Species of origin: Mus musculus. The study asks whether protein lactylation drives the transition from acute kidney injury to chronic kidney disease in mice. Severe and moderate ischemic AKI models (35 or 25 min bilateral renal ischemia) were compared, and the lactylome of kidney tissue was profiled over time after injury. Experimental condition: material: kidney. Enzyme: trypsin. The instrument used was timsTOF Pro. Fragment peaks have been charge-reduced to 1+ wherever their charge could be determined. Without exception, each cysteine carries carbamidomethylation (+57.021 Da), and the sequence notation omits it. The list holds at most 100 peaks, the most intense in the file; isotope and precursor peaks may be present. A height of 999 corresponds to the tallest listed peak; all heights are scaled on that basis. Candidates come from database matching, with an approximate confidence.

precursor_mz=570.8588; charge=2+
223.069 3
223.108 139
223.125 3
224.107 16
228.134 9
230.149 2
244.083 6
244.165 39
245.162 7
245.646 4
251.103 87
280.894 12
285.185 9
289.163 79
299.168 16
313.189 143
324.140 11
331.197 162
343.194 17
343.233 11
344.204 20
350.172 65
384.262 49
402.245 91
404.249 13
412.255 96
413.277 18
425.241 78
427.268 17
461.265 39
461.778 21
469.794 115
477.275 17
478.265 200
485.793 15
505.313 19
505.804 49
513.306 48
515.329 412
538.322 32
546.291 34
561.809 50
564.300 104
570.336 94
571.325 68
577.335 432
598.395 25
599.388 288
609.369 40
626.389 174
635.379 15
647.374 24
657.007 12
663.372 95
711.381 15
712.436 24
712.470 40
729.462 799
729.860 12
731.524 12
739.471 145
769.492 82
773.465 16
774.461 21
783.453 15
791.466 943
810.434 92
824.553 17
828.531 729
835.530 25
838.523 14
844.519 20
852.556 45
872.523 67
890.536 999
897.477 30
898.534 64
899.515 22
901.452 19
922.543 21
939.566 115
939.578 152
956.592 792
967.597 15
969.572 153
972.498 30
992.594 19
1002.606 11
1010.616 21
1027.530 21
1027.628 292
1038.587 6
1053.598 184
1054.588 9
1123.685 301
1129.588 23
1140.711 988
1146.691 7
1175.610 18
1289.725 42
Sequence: LAQVK(hib)LLNR
Match confidence: good
Precursor error: +0.4 ppm
Explained intensity: 46%
Bonds covered: 7 of 8
Species: Mus musculus
Measured neutral mass: 1139.703 Da
Fragment matches: y2 (289.163); b3 (313.189); a4 (384.262); y3 (402.245); b4 (412.255); y8-NH3++ (505.804); int(AQVK(hib)) (513.306); y4 (515.329); a5 (598.395); b5-NH3 (609.369); b5 (626.389); y5-NH3 (712.436); y5 (729.462); b6 (739.471); y6 (828.531); b7-NH3 (835.530); b7 (852.556); y7-NH3 (939.566); y7 (956.592); y8 (1027.628); prec (1140.711)